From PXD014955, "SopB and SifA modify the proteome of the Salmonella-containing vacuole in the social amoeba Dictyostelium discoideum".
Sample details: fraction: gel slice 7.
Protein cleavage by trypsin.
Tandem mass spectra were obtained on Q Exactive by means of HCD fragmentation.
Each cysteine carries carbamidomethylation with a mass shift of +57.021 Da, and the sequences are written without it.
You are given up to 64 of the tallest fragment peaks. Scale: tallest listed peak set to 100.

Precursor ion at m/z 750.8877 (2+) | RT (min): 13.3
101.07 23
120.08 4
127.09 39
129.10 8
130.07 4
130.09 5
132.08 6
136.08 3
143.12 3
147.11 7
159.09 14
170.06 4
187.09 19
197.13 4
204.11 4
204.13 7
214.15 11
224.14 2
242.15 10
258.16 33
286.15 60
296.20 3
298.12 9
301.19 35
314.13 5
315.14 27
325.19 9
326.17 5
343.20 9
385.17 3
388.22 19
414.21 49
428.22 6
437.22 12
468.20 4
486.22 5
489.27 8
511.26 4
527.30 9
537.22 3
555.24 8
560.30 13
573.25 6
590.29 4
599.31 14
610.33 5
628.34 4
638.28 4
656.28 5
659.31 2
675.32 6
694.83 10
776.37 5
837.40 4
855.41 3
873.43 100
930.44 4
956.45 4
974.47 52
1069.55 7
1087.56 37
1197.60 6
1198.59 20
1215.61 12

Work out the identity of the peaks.
y1+ +K	147.11
y2+ +G	204.13
y3+ +P	301.19
y4+ +S	388.22
y5+ +T	489.27
y6+ +A	560.30
y7+ +D	675.32
y8+ +T	776.37
y9+ +P	873.43
y9++	437.22
y10+ +T	974.47
y11+ +L	1087.56
y12+ +Q	1215.61
b2+ +VW	286.15
b3+ +Q	414.21
b4+ +L	527.30
b5+ +T	628.34
y1-H2O+	129.10
y1-NH3+	130.09
y9-H2O+	855.41
y11-H2O+	1069.55
y12-H2O+	1197.60
y12-NH3+	1198.59
y12-H2O++	599.31
b5-H2O+	610.33
a2+	258.16
internal QL-CO	214.15
internal QL	242.15
internal PTD	314.13
internal WQ	315.14
internal QLT-H2O	325.19
internal QLT	343.20
internal PTDA	385.17
internal PTDAT	486.22
internal PTDATS	573.25
immonium Q	101.07
immonium W	159.09

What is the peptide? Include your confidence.
VWQLTPTDATSPGK, 0.99